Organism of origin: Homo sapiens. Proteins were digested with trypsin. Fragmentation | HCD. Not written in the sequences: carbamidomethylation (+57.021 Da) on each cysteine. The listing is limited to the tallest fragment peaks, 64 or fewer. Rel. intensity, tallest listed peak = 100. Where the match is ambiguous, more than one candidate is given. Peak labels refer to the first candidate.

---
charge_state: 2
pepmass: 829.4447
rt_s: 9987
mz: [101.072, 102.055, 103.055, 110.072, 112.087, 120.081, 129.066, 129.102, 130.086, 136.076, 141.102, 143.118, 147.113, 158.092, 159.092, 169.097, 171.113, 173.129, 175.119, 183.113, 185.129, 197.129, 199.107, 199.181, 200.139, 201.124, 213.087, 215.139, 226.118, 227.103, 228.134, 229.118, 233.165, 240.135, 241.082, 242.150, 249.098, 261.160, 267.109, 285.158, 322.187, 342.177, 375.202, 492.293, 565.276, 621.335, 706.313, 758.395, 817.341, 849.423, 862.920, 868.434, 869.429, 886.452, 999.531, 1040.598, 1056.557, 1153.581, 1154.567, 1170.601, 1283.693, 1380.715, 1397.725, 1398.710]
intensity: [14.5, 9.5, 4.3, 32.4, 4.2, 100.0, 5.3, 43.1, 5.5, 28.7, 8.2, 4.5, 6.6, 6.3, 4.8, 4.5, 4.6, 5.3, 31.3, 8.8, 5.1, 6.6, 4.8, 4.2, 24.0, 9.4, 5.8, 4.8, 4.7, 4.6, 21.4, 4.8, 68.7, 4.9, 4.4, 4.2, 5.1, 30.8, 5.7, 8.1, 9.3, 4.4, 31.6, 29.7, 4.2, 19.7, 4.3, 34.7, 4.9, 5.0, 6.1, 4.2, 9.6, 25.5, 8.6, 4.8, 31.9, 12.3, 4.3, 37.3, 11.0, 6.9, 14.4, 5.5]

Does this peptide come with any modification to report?
No reportable modification.

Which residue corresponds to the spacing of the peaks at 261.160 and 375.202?
They sit 114.042 apart, and that matches asparagine (N) (residue mass 114.043).

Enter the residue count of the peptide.
14 residues long.

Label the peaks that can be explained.
175.119 -> y1, 322.187 -> y2, 492.293 -> y4, 621.335 -> y5, 758.395 -> y6, 886.452 -> y7, 999.531 -> y8, 1056.557 -> y9, 1170.601 -> y10, 1283.693 -> y11, 1397.725 -> y12, 261.160 -> b2, 375.202 -> b3, 158.092 -> y1-NH3, 868.434 -> y7-H2O, 869.429 -> y7-NH3, 1153.581 -> y10-NH3, 233.165 -> a2, 143.118 -> int. GL-CO, 171.113 -> int. GL, 200.139 -> int. IN-CO, 228.134 -> int. IN, 242.150 -> int. LQ, 249.098 -> int. HE-H2O, 267.109 -> int. HE, 285.158 -> int. LNG, 342.177 -> int. NLN, 101.072 -> imm Q, 102.055 -> imm E, 110.072 -> imm H, 112.087 -> imm R-NH3, 120.081 -> imm F

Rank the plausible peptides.
FINLNGLQHEGIFR - 0.99

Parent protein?
Rho GTPase-activating protein 4 (ARHGAP4, P98171), residues 530 to 543.

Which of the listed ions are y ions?
y1, y2, y4, y5, y6, y7, y8, y9, y10, y11 and y12.